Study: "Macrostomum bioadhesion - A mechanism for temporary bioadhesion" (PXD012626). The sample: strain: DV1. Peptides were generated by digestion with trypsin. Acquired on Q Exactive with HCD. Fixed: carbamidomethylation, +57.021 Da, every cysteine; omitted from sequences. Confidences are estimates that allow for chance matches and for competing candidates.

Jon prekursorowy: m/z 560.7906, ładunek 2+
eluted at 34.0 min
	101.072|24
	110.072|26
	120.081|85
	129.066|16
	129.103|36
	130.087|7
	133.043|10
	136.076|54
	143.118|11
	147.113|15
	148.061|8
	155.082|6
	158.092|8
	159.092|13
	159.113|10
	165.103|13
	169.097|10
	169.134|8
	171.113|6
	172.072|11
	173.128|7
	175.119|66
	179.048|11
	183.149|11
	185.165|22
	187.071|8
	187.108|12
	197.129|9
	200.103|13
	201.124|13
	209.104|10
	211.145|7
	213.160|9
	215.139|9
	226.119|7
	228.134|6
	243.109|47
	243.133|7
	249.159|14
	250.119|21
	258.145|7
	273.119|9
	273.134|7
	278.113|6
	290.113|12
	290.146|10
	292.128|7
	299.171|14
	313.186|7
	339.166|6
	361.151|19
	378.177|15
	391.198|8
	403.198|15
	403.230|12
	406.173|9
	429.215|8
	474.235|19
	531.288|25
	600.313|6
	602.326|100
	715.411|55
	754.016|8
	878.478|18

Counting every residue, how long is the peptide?
A total of 10 residues.

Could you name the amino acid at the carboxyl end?
That is arginine (R).

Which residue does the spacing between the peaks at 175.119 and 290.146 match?
Delta = 115.027; match: aspartate (D) (residue mass 115.027).

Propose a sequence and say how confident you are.
AGNYLAQLDR
Confidence: very strong

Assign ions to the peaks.
y1 175.119; y2 290.146; y3 403.230; y4 531.288; y5 602.326; y6 715.411; y7 878.478; b2 129.066; b3 243.109; b4 406.173; y1-NH3 158.092; y2-NH3 273.119; a2 101.072; a4 378.177; internal GN 172.072; internal AQ 200.103; internal NY-CO 250.119; internal NY 278.113; internal LAQ 313.186; internal NYL 391.198; immonium Y 136.076

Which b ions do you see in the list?
b2, b3 and b4.

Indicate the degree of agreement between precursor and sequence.
-0.6 ppm, based on a calculated m/z of 560.7909.

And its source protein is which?
Nucleosome assembly protein 1-like 4 (BOX15_Mlig001367g3, A0A267G0X8), residues 91 to 100; number of other genes with the same peptide: 2.

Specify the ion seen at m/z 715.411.
At m/z 715.411 the ion is y6, which denotes the last 6 residues (LAQLDR), charge 1+.